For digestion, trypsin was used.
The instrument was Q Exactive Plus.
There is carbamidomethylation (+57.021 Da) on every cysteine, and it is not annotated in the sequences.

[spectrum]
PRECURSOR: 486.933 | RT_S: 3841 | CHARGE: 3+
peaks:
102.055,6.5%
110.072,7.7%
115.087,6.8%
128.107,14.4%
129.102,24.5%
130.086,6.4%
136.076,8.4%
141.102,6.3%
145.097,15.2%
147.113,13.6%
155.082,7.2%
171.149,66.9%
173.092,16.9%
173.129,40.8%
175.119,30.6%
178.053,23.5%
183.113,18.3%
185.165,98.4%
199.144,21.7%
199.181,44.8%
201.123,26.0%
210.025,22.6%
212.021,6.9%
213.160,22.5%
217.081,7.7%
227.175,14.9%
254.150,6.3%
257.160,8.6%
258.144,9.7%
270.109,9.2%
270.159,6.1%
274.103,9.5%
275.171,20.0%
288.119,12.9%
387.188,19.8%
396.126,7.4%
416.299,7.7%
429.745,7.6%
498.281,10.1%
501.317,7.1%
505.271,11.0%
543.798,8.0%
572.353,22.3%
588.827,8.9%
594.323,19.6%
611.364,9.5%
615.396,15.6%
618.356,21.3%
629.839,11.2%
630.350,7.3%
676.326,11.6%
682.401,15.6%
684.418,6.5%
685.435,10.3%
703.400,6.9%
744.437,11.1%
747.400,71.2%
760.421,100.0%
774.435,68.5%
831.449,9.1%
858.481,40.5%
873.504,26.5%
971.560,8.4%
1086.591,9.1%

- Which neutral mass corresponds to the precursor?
  Evaluating 3 × (m/z − 1.00728) gives 1457.777 Da.

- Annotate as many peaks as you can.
  102.06	imm(E)
173.13	a2
175.12	y1
183.11	b2-18
201.12	b2
254.15	b3-18
270.11	internal-ATD-18
288.12	internal-ATD
416.30	y3
429.75	y7^2
543.80	y9^2
594.32	y10^2
615.40	y5
629.84	y11^2
744.44	y6
858.48	y7
971.56	y8
1086.59	y9

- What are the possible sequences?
  VTATDINEAQLKR [0.99]

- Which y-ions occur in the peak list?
  y1, y3, y5, y6, y7, y8, y9, y10 and y11.